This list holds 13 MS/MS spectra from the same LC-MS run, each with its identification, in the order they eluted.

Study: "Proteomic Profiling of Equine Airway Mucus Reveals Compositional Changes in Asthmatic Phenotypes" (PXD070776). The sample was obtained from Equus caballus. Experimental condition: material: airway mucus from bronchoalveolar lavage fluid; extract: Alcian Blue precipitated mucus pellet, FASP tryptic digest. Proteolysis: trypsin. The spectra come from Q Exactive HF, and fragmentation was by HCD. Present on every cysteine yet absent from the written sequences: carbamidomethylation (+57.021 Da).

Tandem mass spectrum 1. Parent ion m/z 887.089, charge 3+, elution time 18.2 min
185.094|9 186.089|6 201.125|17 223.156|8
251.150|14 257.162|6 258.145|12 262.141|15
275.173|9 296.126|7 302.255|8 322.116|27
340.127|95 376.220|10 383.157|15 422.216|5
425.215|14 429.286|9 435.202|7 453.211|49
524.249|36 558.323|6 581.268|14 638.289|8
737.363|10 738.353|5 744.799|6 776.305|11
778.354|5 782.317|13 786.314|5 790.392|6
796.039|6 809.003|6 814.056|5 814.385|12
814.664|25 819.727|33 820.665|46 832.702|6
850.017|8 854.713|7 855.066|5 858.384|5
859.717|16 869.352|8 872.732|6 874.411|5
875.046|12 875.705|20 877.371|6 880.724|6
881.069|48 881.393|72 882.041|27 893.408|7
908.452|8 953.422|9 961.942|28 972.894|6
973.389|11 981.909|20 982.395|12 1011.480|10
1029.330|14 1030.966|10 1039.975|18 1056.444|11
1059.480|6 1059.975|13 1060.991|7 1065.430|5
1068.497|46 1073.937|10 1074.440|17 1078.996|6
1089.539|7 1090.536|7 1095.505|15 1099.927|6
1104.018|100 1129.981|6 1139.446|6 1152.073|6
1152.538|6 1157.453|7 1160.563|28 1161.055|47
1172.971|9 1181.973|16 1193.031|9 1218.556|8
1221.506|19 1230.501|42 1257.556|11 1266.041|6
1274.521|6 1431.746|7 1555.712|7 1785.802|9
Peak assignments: 185.094: int. PS, 186.089: int. AGG, 223.156: int. HL-CO, 251.150: int. HL, 257.162: y2-H2O, 258.145: y2-NH3, 275.173: y2, 322.116: b3-H2O, 340.127: b3, 425.215: a4, 435.202: b4-H2O, 453.211: b4, 524.249: b5, 581.268: b6, 638.289: b7, 737.363: b8, 778.354: y13++, 819.727: y22+++, 874.411: b9, 881.069: precursor-H2O+++, 881.393: precursor-NH3+++, 893.408: y15++, 908.452: y8, 953.422: y16-NH3++, 961.942: y16++, 1011.480: y17++, 1030.966: y18-H2O++, 1039.975: y18++, 1059.480: y19-H2O++, 1059.975: y19-NH3++, 1068.497: y19++, 1095.505: y20-NH3++, 1104.018: y20++, 1160.563: y21++, 1161.055: y21++ isotope, 1193.031: b22++, 1555.712: y13, 1785.802: y15
Call: SDHLAGGVHTETCTERPSTFSNQK
Match confidence: 0.90
Alternatives: none
Monoisotopic mass: 2658.2092 Da
Backbone bonds with an ion: 11 of 23
Protein's organism: Equus caballus

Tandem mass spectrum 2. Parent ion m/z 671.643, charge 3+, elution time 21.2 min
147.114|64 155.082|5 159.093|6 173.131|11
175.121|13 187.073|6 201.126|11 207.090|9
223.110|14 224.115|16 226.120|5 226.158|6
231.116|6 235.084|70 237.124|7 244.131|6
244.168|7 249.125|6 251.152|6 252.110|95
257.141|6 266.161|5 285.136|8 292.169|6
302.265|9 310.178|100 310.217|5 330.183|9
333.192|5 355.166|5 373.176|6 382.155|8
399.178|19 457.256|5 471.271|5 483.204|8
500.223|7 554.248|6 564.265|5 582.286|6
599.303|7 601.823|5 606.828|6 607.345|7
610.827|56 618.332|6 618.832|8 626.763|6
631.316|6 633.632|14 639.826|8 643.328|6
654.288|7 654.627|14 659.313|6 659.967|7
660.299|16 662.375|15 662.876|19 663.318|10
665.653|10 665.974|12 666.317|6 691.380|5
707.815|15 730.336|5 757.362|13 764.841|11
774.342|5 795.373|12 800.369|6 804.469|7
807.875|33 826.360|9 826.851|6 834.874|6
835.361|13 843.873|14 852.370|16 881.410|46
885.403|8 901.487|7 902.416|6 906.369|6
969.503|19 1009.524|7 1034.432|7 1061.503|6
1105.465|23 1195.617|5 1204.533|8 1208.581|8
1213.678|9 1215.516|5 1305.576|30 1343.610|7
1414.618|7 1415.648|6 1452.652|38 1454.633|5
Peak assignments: 147.114: y1, 173.131: int. TV-CO, 201.126: int. TV, 224.115: a2, 231.116: int. FT-H2O, 235.084: b2-NH3, 249.125: int. FT, 252.110: b2, 257.141: int. HF-CO, 285.136: int. HF, 292.169: y2-H2O, 310.178: y2, 382.155: b3-NH3, 399.178: b3, 483.204: b4-NH3, 500.223: b4, 554.248: y4, 599.303: b5, 633.632: y15+++, 665.974: precursor-NH3+++, 707.815: y11++, 730.336: b12++, 757.362: y12++, 807.875: y13++, 843.873: b14-NH3++, 852.370: b14++, 881.410: y14++, 1215.516: y9, 1343.610: y10, 1414.618: y11
Call: NHFTVAQNERFDEDYK
Match confidence: 0.99
Alternatives: none
Monoisotopic mass: 2011.9024 Da
Backbone bonds with an ion: 10 of 15
Protein's organism: Equus caballus

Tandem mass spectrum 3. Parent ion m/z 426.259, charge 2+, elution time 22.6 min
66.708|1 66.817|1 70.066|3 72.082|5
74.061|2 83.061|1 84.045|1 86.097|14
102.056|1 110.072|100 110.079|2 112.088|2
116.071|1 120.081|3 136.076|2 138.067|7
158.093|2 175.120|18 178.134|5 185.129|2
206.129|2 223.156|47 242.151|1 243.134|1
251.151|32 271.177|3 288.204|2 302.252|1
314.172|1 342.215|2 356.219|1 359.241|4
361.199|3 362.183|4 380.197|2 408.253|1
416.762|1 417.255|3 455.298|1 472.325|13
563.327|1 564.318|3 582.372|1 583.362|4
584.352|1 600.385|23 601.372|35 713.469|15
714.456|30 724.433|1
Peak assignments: 84.045: imm(E-H2O), 86.097: imm(L/I), 102.056: imm(E), 110.072: imm(H), 112.088: imm(R-NH3), 158.093: y1-NH3, 175.120: y1, 185.129: int. AI, 223.156: a2, 243.134: int. LE, 251.151: b2, 271.177: y2-NH3, 288.204: y2, 314.172: int. LEA, 362.183: b3-H2O, 380.197: b3, 417.255: precursor-H2O++, 455.298: y4-NH3, 472.325: y4, 564.318: b5, 583.362: y5-H2O, 584.352: y5-NH3, 601.372: y5, 714.456: y6
Call: HLEAILR
Match confidence: 0.98
Alternatives: none
Monoisotopic mass: 850.5025 Da
Backbone bonds with an ion: 5 of 6
Protein's organism: Equus caballus

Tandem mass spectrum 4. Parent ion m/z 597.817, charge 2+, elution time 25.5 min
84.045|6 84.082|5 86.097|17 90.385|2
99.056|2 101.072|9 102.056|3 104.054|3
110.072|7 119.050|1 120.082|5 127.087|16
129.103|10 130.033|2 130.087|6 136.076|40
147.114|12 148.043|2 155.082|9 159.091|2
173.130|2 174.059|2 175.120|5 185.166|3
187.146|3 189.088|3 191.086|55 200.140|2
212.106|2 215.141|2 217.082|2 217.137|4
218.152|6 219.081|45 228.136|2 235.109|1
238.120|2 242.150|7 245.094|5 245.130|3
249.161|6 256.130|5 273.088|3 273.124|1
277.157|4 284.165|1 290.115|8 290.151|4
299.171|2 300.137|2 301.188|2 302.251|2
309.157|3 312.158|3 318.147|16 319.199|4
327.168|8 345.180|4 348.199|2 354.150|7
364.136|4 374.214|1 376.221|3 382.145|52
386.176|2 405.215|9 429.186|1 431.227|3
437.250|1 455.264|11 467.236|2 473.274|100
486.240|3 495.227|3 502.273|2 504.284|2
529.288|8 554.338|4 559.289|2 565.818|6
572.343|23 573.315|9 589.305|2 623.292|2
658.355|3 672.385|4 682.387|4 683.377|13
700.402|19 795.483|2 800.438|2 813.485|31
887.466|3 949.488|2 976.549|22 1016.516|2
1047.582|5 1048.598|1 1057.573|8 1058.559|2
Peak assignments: 84.045: imm(Q-NH3), 84.082: imm(K-NH3), 86.097: imm(L/I), 101.072: imm(Q), 104.054: imm(M), 129.103: y1-H2O, 130.087: y1-NH3, 136.076: imm(Y), 147.114: y1, 155.082: b2-CH4SO, 191.086: a2, 200.140: y2-H2O, 218.152: y2, 219.081: b2, 228.136: y5-H2O++, 235.109: int. AY, 238.120: int. PGT-H2O, 242.150: int. LQ, 249.161: int. YL-CO, 256.130: int. PGT, 277.157: int. YL, 301.188: y3-H2O, 318.147: b3-CH4SO, 319.199: y3, 327.168: int. PGTA, 354.150: a3, 364.136: b3-H2O, 376.221: y4, 382.145: b3, 405.215: int. YLQ, 431.227: b4-CH4SO, 455.264: y5-H2O, 467.236: a4, 473.274: y5, 495.227: b4, 504.284: int. YLQV, 554.338: y6-H2O, 559.289: b5-CH4SO, 565.818: precursor-CH4SO++, 572.343: y6, 589.305: precursor-NH3++, 623.292: b5, 658.355: b6-CH4SO, 682.387: y7-H2O, 683.377: y7-NH3, 700.402: y7, 795.483: y8-H2O, 813.485: y8, 976.549: y9, 1047.582: y10
Call: M[Oxidation]AYLQVPGTAK
Match confidence: 0.99
Alternatives: none
Monoisotopic mass: 1193.6114 Da
Backbone bonds with an ion: 10 of 10

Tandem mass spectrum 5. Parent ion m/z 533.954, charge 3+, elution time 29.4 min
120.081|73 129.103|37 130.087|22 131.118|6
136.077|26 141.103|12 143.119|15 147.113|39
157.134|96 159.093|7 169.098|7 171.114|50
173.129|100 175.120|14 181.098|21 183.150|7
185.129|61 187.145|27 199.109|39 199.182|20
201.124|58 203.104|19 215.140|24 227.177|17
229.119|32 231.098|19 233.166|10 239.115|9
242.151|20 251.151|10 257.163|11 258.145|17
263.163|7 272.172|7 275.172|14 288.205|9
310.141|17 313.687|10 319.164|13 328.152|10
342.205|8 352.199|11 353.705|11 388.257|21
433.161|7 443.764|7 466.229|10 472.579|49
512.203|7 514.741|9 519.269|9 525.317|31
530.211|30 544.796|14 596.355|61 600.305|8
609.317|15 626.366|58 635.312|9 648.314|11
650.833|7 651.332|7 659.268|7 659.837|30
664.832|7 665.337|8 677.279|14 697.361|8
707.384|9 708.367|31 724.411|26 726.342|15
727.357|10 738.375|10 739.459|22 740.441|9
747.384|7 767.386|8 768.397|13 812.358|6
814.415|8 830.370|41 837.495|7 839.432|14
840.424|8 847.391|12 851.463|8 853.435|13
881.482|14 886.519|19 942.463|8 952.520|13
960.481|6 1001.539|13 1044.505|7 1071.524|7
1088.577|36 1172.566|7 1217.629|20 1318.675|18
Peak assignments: 120.081: imm(F), 129.103: y1-H2O, 130.087: y1-NH3, 147.113: y1, 157.134: a2, 185.129: b2, 257.163: y2-H2O, 258.145: y2-NH3, 263.163: y4++, 275.172: y2, 310.141: int. PTE-H2O, 313.687: y5++, 328.152: int. PTE, 352.199: int. LTH, 388.257: y3, 433.161: int. TESD, 443.764: y7++, 472.579: y12+++, 525.317: y4, 530.211: int. PTESD, 544.796: y9++, 600.305: y10-H2O++, 609.317: y10++, 626.366: y5, 650.833: y11-H2O++, 651.332: y11-NH3++, 659.837: y11++, 677.279: int. PTESDF, 708.367: y12++, 739.459: y6, 886.519: y7, 1001.539: y8, 1088.577: y9, 1217.629: y10, 1318.675: y11
Call: IAPTESDFLTHLQK
Match confidence: 0.99
Alternatives: none
Monoisotopic mass: 1598.8304 Da
Backbone bonds with an ion: 12 of 13
Protein's organism: Equus caballus

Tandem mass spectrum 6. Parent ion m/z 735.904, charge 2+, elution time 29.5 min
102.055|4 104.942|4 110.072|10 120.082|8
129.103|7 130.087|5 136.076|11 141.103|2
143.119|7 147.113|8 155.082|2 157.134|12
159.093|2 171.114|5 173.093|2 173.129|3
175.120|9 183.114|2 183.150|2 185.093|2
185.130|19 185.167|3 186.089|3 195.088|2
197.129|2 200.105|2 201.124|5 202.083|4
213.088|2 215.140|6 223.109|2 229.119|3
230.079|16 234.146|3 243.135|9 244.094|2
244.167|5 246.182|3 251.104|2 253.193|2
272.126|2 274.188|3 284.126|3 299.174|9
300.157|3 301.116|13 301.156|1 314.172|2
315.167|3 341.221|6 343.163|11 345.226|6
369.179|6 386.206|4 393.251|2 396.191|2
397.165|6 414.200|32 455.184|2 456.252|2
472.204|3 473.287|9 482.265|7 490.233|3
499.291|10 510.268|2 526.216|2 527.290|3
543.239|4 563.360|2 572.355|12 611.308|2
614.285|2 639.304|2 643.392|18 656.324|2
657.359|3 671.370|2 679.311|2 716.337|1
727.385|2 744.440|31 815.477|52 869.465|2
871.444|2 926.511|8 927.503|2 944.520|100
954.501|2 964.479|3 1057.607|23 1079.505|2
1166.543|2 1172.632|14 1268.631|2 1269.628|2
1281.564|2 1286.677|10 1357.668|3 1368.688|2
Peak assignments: 102.055: imm(E), 143.119: int. AV-CO, 155.082: int. AT-H2O, 157.134: a2, 171.114: int. AV, 173.093: int. AT, 175.120: y1, 185.130: b2, 186.089: int. AN, 200.105: int. QA, 201.124: int. DI-CO, 202.083: int. ND-CO, 215.140: int. IE-CO, 229.119: int. DI, 230.079: int. ND, 243.135: int. IE, 274.188: y2, 299.174: b3, 301.116: int. AND, 314.172: int. IEA, 343.163: int. NDI, 345.226: y3, 386.206: a4, 396.191: b4-H2O, 414.200: b4, 472.204: int. NDIE, 473.287: y4, 499.291: a5, 527.290: b5, 572.355: y5, 639.304: b6-NH3, 643.392: y6, 656.324: b6, 727.385: precursor-NH3++, 744.440: y7, 815.477: y8, 926.511: y9-H2O, 927.503: y9-NH3, 944.520: y9, 1057.607: y10, 1172.632: y11, 1286.677: y12
Call: LANDIEATAVQAVR
Match confidence: 0.99
Alternatives: none
Monoisotopic mass: 1469.7838 Da
Backbone bonds with an ion: 12 of 13
Protein's organism: Equus caballus

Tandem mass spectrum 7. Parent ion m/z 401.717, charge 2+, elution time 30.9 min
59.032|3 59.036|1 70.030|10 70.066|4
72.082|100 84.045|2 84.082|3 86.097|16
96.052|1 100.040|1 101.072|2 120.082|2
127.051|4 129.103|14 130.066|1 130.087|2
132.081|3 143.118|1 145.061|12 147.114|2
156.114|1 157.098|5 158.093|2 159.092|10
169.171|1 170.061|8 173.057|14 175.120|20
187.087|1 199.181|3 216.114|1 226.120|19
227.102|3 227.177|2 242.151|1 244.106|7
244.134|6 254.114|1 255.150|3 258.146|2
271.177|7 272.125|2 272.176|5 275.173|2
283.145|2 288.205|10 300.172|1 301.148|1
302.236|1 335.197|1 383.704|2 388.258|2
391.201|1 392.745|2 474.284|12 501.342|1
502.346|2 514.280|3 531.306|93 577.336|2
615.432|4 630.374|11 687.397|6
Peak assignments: 70.066: imm(P), 72.082: imm(V), 84.082: imm(K-NH3), 129.103: int. GV-CO, 145.061: a2, 157.098: int. GV, 158.093: y1-NH3, 173.057: b2, 175.120: y1, 254.114: b3-H2O, 255.150: y2-NH3, 272.125: b3, 272.176: y2, 514.280: y4-NH3, 531.306: y4, 630.374: y5, 687.397: y6
Call: DGVKMPR
Match confidence: 0.95
Alternatives: none
Monoisotopic mass: 801.4167 Da
Backbone bonds with an ion: 5 of 6
Protein's organism: Equus caballus

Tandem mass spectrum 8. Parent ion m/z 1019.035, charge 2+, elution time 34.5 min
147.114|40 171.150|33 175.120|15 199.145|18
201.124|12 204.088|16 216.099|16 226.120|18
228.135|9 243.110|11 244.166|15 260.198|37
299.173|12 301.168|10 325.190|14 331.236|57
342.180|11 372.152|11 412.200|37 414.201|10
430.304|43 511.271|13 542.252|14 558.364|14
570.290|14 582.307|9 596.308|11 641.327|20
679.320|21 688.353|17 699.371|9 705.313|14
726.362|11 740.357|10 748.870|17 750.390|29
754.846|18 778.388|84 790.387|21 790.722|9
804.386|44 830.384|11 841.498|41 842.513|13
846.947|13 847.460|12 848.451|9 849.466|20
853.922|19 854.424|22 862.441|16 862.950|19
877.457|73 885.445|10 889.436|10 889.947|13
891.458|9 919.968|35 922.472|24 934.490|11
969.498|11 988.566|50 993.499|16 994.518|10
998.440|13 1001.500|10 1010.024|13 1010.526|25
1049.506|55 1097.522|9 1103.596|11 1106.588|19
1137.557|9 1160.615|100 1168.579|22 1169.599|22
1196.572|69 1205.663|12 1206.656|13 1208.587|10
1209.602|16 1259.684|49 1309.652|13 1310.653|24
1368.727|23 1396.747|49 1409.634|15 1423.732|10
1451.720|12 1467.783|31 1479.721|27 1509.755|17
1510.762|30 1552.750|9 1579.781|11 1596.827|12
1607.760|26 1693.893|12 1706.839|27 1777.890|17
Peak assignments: 147.114: y1, 171.150: a2, 199.145: b2, 228.135: int. QV, 243.110: int. GGQ, 260.198: y2, 299.173: int. QVA, 331.236: y3, 342.180: int. VGGQ, 372.152: int. GGQE, 412.200: int. PWQ, 430.304: y4, 511.271: int. PWQV, 558.364: y5, 570.290: b6, 582.307: int. PWQVA, 641.327: b7, 740.357: b14++, 750.390: a8, 778.388: b8, 804.386: b15++, 841.498: y7, 849.466: a9, 853.922: b16++, 854.424: y15-NH3++, 862.950: y15++, 877.457: b9, 889.436: b17++, 891.458: y16++, 919.968: y17++, 969.498: y18++, 988.566: y8, 1010.024: precursor-H2O++, 1010.526: precursor-NH3++, 1049.506: b11, 1103.596: y9, 1160.615: y10, 1168.579: a12, 1196.572: b12, 1259.684: y11, 1396.747: y12, 1451.720: a14, 1467.783: y13, 1479.721: b14, 1579.781: a15, 1596.827: y14, 1607.760: b15, 1706.839: b16, 1777.890: b17
Call: VVGGQEAHVGDFPWQVAIK
Match confidence: 0.99
Alternatives: none
Monoisotopic mass: 2036.0480 Da
Backbone bonds with an ion: 17 of 18
Protein's organism: Equus caballus

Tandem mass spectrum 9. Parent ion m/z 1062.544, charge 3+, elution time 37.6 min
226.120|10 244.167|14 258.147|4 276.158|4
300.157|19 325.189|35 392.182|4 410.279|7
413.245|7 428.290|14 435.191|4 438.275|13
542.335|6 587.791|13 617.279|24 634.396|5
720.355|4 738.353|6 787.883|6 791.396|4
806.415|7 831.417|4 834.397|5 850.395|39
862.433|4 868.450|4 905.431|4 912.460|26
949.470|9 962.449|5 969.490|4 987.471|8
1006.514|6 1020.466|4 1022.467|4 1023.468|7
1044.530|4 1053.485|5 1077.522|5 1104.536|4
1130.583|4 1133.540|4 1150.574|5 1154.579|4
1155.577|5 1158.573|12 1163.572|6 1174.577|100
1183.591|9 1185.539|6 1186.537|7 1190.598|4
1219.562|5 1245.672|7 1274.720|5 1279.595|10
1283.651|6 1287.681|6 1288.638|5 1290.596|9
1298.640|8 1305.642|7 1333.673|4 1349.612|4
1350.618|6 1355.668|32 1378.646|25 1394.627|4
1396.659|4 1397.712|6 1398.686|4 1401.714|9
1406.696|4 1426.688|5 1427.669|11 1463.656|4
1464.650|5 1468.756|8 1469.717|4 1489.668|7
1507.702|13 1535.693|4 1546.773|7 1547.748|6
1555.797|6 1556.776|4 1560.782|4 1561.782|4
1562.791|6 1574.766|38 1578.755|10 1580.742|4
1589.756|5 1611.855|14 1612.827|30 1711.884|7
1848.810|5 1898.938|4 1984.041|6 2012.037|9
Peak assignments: 325.189: int. PLN, 392.182: b3, 438.275: int. PLNI, 587.791: y11++, 634.396: int. PVPLNI, 738.353: b12++, 787.883: b13++, 806.415: y15++, 850.395: y8, 949.470: y9, 987.471: b8, 1006.514: b17++, 1077.522: y10, 1174.577: y11, 1279.595: b10, 1283.651: y23-NH3++, 1287.681: y12, 1378.646: b11, 1397.712: y25++, 1401.714: y13, 1546.773: a13, 1556.776: b13-H2O, 1574.766: b13, 1611.855: y15, 1898.938: b16, 1984.041: a17, 2012.037: b17
Call: IYDPNNNRYEVPVPLNIPQVPSSTSESR
Match confidence: 0.90
Alternatives: none
Monoisotopic mass: 3184.5789 Da
Backbone bonds with an ion: 12 of 27
Protein's organism: Equus caballus

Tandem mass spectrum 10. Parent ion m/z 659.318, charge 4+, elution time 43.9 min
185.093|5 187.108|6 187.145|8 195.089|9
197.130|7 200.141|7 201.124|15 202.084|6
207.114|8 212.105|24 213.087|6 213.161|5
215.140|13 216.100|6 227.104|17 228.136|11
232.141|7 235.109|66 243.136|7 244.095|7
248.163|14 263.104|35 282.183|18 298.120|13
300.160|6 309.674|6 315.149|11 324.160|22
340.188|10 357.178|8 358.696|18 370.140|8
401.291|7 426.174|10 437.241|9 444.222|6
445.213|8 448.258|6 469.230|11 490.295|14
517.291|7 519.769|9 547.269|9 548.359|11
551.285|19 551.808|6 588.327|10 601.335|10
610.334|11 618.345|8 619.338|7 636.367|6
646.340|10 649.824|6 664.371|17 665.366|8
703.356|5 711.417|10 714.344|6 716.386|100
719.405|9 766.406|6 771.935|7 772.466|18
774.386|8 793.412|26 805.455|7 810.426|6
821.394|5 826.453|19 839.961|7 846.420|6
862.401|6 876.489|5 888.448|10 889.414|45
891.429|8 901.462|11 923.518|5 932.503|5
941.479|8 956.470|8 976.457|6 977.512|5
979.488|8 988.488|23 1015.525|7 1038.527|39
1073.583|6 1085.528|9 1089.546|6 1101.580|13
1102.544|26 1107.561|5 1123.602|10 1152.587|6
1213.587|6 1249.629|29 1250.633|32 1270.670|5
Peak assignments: 235.109: a2, 248.163: y2, 263.104: b2, 324.160: int. PPE, 340.188: int. PEI, 357.178: int. EIN, 358.696: y6++, 426.174: b3, 437.241: int. PPEI, 469.230: int. PELE, 490.295: y4, 551.285: int. PPEIN, 601.335: y5-H2O, 619.338: y5, 664.371: int. PPEINI, 716.386: y6, 821.394: y14-NH3++, 826.453: y7-H2O, 862.401: b7, 901.462: y8, 976.457: b8, 1015.525: y9, 1085.528: y10-NH3, 1089.546: b9, 1102.544: y10, 1213.587: y11-NH3
Call: DFYPPEINIEWQSNGQPELETK
Match confidence: 0.99
Alternatives: none
Monoisotopic mass: 2633.2286 Da
Backbone bonds with an ion: 12 of 21

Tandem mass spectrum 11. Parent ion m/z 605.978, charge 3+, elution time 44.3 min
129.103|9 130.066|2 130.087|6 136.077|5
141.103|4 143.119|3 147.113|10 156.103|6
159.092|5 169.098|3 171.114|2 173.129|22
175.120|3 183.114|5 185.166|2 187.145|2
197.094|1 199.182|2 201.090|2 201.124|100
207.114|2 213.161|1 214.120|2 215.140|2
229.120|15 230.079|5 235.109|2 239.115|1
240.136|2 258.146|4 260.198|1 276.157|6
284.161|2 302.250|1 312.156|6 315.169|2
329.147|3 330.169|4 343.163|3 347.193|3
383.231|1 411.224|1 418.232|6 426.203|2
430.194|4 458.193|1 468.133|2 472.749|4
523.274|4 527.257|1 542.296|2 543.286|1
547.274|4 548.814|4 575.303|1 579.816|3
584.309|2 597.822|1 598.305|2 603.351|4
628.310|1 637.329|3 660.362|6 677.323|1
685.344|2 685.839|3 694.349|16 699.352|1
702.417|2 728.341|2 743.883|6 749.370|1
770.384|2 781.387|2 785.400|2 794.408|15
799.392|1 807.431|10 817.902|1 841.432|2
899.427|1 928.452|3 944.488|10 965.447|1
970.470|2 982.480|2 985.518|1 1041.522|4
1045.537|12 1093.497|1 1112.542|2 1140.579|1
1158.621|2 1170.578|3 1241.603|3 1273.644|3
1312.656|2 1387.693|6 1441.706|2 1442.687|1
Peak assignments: 129.103: y1-H2O, 130.066: y2-NH3++, 130.087: y1-NH3, 147.113: y1, 187.145: int. IT-CO, 201.090: int. EA, 201.124: a2, 214.120: int. VN, 215.140: int. IT, 229.120: b2, 230.079: int. ND, 239.115: int. TH, 258.146: y2-H2O, 276.157: y2, 312.156: b3-H2O, 315.169: int. TVN, 329.147: int. VND, 330.169: b3, 343.163: int. NDL, 347.193: y3, 411.224: b4-H2O, 418.232: y4, 430.194: int. TVND, 472.749: y8++, 523.274: y9++, 543.286: b5, 547.274: y5, 579.816: y10++, 637.329: y11++, 660.362: y6, 685.344: y12-H2O++, 685.839: y12-NH3++, 694.349: y12++, 743.883: y13++, 785.400: y14-H2O++, 794.408: y14++, 807.431: y7, 944.488: y8, 1045.537: y9, 1158.621: y10, 1273.644: y11, 1387.693: y12
Call: DITVNDLTHFLEAAEK
Match confidence: 0.99
Alternatives: none
Monoisotopic mass: 1814.9050 Da
Backbone bonds with an ion: 14 of 15
Protein's organism: Equus caballus

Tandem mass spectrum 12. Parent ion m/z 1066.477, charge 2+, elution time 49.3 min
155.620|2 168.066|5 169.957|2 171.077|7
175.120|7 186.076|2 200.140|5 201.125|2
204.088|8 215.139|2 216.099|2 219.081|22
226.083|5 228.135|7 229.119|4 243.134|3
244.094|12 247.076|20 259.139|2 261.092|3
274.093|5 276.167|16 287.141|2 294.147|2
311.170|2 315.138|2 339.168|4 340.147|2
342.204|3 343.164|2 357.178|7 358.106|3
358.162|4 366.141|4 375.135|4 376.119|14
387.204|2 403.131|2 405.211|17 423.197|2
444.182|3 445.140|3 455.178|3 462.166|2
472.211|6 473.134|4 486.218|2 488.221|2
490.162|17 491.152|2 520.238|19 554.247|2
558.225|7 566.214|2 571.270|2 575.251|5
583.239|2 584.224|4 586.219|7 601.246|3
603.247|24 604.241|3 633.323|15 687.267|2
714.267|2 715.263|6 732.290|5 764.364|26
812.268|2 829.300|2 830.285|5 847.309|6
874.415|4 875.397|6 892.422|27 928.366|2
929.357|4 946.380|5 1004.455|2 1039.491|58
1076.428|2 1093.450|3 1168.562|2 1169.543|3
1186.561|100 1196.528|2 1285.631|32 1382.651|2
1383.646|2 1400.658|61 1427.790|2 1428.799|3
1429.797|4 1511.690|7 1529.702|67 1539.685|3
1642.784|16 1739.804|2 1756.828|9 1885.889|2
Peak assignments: 175.120: y1, 200.140: int. NL-CO, 201.125: int. LD-CO, 215.139: int. LE-CO, 216.099: int. EN-CO, 219.081: a2, 226.083: int. EN-H2O, 228.135: int. NL, 229.119: int. LD, 243.134: int. LE, 244.094: int. EN, 247.076: b2, 259.139: y2-NH3, 261.092: int. ME, 276.167: y2, 339.168: int. ENL-H2O, 357.178: int. ENL, 358.106: b3-H2O, 358.162: int. LED, 375.135: int. MEN, 376.119: b3, 387.204: y3-H2O, 405.211: y3, 462.166: a4, 473.134: b4-NH3, 486.218: int. ENLE, 488.221: int. MENL, 490.162: b4, 520.238: y4, 554.247: int. FFQM, 575.251: a5, 586.219: b5-NH3, 603.247: b5, 633.323: y5, 715.263: b6-NH3, 732.290: b6, 764.364: y6, 829.300: b7-H2O, 830.285: b7-NH3, 874.415: y7-H2O, 875.397: y7-NH3, 892.422: y7, 929.357: b8-NH3, 946.380: b8, 1039.491: y8, 1076.428: b9-NH3, 1093.450: b9, 1169.543: y9-NH3, 1186.561: y9, 1285.631: y10, 1382.651: y11-H2O, 1383.646: y11-H2O isotope, 1400.658: y11, 1511.690: y12-H2O, 1529.702: y12, 1642.784: y13, 1739.804: y14-NH3, 1756.828: y14
Call: DMENLEDVFFQMLDETR
Match confidence: 0.99
Alternatives: none
Monoisotopic mass: 2130.9238 Da
Backbone bonds with an ion: 15 of 16
Protein's organism: Equus caballus

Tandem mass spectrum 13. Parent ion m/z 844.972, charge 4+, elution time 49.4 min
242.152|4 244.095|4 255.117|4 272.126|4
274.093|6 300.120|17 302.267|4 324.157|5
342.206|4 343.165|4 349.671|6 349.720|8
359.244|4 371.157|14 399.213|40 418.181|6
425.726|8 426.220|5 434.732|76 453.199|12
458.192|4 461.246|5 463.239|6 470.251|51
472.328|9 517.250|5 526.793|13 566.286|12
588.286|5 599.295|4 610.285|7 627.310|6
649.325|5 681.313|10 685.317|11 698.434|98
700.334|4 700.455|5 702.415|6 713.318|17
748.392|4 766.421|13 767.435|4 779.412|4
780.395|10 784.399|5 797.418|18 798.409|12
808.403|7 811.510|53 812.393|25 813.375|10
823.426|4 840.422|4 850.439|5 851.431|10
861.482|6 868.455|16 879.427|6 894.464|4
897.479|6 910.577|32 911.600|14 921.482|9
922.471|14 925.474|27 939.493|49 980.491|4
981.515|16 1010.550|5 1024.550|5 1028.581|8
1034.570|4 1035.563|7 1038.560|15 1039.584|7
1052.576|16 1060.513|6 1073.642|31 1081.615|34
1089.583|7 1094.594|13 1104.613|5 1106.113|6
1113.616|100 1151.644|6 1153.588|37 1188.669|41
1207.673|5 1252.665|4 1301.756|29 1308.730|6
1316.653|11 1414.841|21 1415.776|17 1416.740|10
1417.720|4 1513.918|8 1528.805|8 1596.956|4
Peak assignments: 242.152: int. AAV, 244.095: b2, 324.157: int. PPE, 342.206: int. LLD, 343.165: b3, 349.720: y6++, 359.244: y3, 453.199: int. PPEE, 472.328: y4, 566.286: int. PPEEL, 610.285: b6-NH3, 627.310: b6, 681.313: b7-NH3, 698.434: y6, 713.318: int. PPEELM[Oxidation], 779.412: b8-H2O, 780.395: b8-NH3, 797.418: b8, 811.510: y7, 850.439: b9-H2O, 851.431: b9-NH3, 868.455: b9, 910.577: y8, 921.482: b10-H2O, 922.471: b10-NH3, 939.493: b10, 1034.570: b11-H2O, 1035.563: b11-NH3, 1052.576: b11, 1073.642: y9, 1081.615: y19-CH4SO++, 1104.613: y19-H2O++, 1113.616: y19++, 1151.644: b12, 1188.669: y10, 1301.756: y11, 1414.841: y12, 1513.918: y13, 1596.956: y14-CH4SO
Call: QDVVNAAVAALVPPEELM[Oxidation]VLLDYVLPELALR
Match confidence: 0.99
Alternatives: none
Monoisotopic mass: 3375.8364 Da
Backbone bonds with an ion: 18 of 30